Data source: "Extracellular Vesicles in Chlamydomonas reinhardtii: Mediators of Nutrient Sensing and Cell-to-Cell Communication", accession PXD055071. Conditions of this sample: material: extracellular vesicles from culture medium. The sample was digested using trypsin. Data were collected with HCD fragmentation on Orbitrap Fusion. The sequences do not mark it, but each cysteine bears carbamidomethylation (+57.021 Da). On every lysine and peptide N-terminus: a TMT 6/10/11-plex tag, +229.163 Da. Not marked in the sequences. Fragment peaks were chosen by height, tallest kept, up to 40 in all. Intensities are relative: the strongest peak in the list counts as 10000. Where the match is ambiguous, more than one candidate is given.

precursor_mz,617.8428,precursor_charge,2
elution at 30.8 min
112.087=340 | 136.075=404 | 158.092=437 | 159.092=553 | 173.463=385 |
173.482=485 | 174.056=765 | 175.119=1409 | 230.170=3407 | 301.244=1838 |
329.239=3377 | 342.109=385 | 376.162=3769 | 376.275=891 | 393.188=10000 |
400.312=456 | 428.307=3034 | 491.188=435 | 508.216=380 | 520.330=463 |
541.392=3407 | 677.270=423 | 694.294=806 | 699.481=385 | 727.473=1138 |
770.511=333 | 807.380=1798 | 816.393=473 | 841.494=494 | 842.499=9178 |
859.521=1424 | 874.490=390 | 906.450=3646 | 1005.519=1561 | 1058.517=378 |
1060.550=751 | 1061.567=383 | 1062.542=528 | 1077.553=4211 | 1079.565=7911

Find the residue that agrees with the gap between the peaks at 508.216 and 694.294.
Spacing 186.078 -> tryptophan (W), residue mass 186.079.

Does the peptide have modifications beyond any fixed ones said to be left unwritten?
The answer is yes: dioxidation on W6.

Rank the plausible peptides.
VVLWDW(+31.99)R
Estimated probability: 90%

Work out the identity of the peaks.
{"y2": 393.188, "b5": 842.499, "y2-NH3": 376.162, "y6": 906.450, "intact tag": 230.170, "b3": 541.392, "b1": 329.239, "b2": 428.307, "a1": 301.244, "y5": 807.380, "y1": 175.119, "b4": 727.473, "y4": 694.294, "imm(W)": 159.092, "a2": 400.312, "y1-NH3": 158.092, "y3-NH3": 491.188, "y4-NH3": 677.270, "a4": 699.481, "y3": 508.216, "imm(R-NH3)": 112.087}

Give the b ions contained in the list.
b1, b2, b3, b4 and b5.

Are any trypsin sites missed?
No missed sites.